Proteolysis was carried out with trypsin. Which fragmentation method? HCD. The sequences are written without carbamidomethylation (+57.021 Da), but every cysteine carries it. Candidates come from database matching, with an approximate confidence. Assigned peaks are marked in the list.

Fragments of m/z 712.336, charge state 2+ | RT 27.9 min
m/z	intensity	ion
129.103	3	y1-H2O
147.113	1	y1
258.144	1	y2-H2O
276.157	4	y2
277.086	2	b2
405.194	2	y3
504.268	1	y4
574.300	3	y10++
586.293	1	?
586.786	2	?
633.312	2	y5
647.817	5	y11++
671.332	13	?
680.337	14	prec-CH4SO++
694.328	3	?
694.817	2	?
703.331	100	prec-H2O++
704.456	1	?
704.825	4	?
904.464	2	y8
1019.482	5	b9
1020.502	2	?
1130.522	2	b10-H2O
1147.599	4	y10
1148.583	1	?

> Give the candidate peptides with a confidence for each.
1. EM[+15.9949]KDSLAEVEEK | 0.99

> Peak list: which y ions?
y1, y2, y3, y4, y5, y8, y10 and y11.

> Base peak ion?
m/z 703.331: prec-H2O++, the whole peptide after loss of water.

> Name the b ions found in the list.
b2 and b9.